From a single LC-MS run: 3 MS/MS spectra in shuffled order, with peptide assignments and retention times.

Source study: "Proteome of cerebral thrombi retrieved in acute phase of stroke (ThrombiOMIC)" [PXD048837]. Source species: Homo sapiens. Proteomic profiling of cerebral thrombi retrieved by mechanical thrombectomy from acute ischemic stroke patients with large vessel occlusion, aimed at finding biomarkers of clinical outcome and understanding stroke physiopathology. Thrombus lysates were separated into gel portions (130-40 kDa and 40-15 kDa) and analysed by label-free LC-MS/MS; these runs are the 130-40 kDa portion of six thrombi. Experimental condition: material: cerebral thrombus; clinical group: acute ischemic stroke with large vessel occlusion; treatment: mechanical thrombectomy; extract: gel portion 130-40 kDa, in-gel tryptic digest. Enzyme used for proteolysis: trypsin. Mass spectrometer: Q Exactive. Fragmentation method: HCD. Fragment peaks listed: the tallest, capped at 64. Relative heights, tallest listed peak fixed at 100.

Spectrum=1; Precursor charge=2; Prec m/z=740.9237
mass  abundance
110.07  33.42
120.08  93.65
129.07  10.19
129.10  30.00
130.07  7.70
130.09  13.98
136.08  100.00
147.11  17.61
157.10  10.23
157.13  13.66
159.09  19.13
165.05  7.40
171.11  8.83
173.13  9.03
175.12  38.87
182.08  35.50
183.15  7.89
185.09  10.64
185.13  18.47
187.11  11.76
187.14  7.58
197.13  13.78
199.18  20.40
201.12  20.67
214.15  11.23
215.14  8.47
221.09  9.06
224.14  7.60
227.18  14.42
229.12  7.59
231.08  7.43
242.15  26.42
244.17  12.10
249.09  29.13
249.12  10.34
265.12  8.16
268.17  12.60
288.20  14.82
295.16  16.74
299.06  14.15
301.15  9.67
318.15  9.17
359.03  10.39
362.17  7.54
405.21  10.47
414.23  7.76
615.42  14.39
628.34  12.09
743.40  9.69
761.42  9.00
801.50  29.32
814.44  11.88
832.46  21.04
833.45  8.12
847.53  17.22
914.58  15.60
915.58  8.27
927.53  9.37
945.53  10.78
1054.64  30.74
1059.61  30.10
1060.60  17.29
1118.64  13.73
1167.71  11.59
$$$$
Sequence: LATFVTQALIQLY, 0.99
Identified fragments: 136.08 [imm. Y] | 120.08 [imm. F] | 182.08 [y1] | 832.46 [b8] | 185.13 [b2] | 295.16 [y2] | 157.13 [a2] | 268.17 [b3-H2O] | 814.44 [b8-H2O] | 945.53 [b9] | 405.21 [y3-H2O] | 301.15 [internal TQA] | 927.53 [b9-H2O] | 761.42 [b7] | 414.23 [internal TQAL]
Eluted at 43.5 min

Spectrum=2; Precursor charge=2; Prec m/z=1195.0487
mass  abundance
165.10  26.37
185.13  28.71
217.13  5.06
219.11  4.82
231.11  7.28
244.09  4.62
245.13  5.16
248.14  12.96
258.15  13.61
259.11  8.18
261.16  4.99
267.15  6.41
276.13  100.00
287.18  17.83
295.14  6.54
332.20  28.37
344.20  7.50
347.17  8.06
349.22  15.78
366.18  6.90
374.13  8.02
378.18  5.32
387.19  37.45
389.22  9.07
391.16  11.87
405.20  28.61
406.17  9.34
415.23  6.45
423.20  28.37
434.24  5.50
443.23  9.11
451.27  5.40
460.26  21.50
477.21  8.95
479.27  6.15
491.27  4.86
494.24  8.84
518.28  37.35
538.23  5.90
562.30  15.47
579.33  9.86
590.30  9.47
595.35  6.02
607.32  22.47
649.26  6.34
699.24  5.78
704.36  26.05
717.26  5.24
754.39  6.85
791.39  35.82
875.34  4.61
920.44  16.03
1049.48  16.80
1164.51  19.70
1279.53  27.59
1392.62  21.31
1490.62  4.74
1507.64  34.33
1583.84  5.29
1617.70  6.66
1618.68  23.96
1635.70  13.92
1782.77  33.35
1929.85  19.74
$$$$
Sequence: ALFQFFQDLDDEESWIEEK, 0.99
Identified fragments: 276.13 [internal FQ] | 387.19 [y3-H2O] | 518.28 [y4] | 791.39 [y6] | 1507.64 [y12] | 1782.77 [y14] | 185.13 [b2] | 405.20 [y3] | 332.20 [b3] | 423.20 [internal FQF] | 1279.53 [y10] | 704.36 [y5] | 1618.68 [y13-NH3] | 607.32 [b5] | 460.26 [b4] | 1392.62 [y11] | 1929.85 [y15] | 1164.51 [y9] | 1049.48 [y8] | 920.44 [y7] | 1635.70 [y13] | 258.15 [y2-H2O] | 248.14 [internal FQ-CO] | 391.16 [internal FQD] | 579.33 [a5] | 590.30 [b5-NH3] | 443.23 [b4-NH3] | 389.22 [internal LFQ] | 754.39 [b6] | 1617.70 [y13-H2O] | 295.14 [internal FF] | 267.15 [internal FF-CO] | 538.23 [internal FFQD] | 261.16 [internal LF] | 1490.62 [y12-NH3] | 244.09 [internal QD]
Eluted at 48.3 min

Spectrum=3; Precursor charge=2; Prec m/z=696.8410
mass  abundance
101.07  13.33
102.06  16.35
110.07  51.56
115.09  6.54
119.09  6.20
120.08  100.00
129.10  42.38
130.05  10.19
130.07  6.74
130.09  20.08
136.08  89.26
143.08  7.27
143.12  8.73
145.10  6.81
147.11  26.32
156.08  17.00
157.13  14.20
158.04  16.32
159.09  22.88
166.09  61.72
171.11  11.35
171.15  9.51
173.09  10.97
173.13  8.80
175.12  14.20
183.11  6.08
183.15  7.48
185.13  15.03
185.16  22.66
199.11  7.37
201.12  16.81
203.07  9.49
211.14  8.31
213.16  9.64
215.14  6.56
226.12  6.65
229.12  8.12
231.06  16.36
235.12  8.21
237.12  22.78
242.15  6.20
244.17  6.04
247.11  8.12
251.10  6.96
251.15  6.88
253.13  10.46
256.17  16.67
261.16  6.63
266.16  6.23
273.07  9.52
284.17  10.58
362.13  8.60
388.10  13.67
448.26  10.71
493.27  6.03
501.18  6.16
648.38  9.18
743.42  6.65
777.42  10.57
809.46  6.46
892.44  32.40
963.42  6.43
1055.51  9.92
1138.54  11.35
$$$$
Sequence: KGYVSLEDYTAF, 0.99
Identified fragments: 120.08 [imm. F] | 136.08 [imm. Y] | 166.09 [y1] | 892.44 [b8] | 237.12 [y2] | 102.06 [imm. E] | 1138.54 [b10-H2O] | 448.26 [b4] | 777.42 [b7] | 1055.51 [b9] | 648.38 [b6]
Eluted at 24.9 min